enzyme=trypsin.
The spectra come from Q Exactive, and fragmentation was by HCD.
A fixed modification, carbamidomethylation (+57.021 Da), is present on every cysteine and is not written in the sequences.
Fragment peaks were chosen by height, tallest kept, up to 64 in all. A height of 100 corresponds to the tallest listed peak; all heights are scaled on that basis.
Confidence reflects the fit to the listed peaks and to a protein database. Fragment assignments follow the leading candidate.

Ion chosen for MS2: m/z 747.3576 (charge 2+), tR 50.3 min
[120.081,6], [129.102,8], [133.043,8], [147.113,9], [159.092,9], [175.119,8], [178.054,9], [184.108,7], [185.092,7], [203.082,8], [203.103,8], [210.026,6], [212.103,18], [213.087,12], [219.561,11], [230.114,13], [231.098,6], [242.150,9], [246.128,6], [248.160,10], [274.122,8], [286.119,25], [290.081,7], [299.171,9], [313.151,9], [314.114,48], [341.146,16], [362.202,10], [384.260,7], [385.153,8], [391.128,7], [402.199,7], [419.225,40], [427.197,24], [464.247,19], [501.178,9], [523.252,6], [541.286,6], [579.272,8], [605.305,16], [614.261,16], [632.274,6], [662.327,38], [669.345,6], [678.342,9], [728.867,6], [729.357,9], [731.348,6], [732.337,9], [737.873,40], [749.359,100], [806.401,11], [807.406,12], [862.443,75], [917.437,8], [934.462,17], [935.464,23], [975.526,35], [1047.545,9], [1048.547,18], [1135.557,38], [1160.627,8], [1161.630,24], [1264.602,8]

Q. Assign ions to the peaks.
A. 749.359 (y(7)); 862.443 (y(8)); 419.225 (y(4)); 662.327 (y(6)); 1135.557 (y(10)); 975.526 (y(9)); 212.103 (b(3)-H2O); 341.146 (b(4)-H2O); 614.261 (b(6)-H2O); 605.305 (y(5)); 230.114 (b(3)); 213.087 (internal-TE-H2O); 248.160 (y(2)); 362.202 (y(3)); 501.178 (b(5)-H2O); 159.092 (immonium W); 732.337 (y(7)-NH3); 147.113 (y(1)); 274.122 (internal-CL); 129.102 (y(1)-H2O); 1264.602 (y(11)); 133.043 (immonium C(cam)); 203.103 (internal-TE-CO); 290.081 (internal-EC); 402.199 (y(4)-NH3); 391.128 (internal-TEC); 246.128 (internal-CL-CO); 231.098 (internal-TE); 632.274 (b(6)); 731.348 (y(7)-H2O)

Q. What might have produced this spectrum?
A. AGTECLISGWGNTK
Conf.: 0.99